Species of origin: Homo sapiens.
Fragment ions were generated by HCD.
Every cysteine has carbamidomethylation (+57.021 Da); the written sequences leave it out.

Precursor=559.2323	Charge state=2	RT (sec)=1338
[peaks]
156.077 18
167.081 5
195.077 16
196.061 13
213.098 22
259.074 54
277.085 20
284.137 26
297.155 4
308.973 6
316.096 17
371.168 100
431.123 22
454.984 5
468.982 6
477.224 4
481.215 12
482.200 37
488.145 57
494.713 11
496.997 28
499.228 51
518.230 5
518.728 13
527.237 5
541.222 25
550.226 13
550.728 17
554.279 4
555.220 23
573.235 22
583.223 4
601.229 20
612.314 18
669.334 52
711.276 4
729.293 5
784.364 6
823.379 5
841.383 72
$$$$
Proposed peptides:
1. EM(+15.99)GDGLQSAGH, probability 0.99
Modifications: oxidation on M2
Chemical formula: C43H68N14O19S
Intensity explained: 78%
Bond coverage: 10 of 10
Source protein: Sorting nexin-4 (SNX4, O95219)
Organism: Homo sapiens
Observed mass: 1116.450 Da
Explained peaks:
mz,ion
156.077,y1
213.098,y2
259.074,b2-H2O
277.085,b2
284.137,y3
316.096,b3-H2O
371.168,y4
431.123,b4-H2O
481.215,y5-H2O
482.200,y5-NH3
488.145,b5-H2O
494.713,y10^2
499.228,y5
527.237,precursor-CH4SO^2
550.226,precursor-H2O^2
550.728,precursor-H2O^2 isotope
601.229,b6-H2O
612.314,y6
669.334,y7
729.293,b7-H2O
784.364,y8
823.379,y9-H2O
841.383,y9